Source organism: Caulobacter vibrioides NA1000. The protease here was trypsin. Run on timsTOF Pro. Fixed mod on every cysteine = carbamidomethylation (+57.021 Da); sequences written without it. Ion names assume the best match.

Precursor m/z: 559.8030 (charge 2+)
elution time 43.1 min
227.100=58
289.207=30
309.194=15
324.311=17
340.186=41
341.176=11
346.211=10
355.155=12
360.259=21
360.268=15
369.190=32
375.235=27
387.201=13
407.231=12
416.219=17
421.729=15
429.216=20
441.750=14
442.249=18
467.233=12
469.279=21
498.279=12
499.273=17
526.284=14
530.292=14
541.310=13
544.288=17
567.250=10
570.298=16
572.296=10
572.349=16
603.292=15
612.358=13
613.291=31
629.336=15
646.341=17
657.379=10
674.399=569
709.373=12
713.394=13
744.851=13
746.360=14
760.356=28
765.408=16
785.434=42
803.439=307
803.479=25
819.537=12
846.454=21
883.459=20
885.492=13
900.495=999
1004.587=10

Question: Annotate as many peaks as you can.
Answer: 375.235 (y(3) +SLR) | 674.399 (y(5) +LW) | 803.439 (y(6) +E) | 900.495 (y(7) +P) | 544.288 (y(4)-NH3) | 657.379 (y(5)-NH3) | 785.434 (y(6)-H2O) | 883.459 (y(7)-NH3) | 441.750 (y(7)-H2O++) | 340.186 (int. PEL) | 369.190 (int. LWS-H2O) | 387.201 (int. LWS) | 429.216 (int. ELW)

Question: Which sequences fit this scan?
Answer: AFPELWSLR
Estimated probability: 99%
Could also be: none

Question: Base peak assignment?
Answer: Peak m/z 900.495 -> y(7): the last 7 residues (PELWSLR), charge 1+.

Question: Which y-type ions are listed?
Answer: y3, y5, y6 and y7.

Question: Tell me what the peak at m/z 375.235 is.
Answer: It is y(3) at m/z 375.235: the last 3 residues (SLR), charge 1+.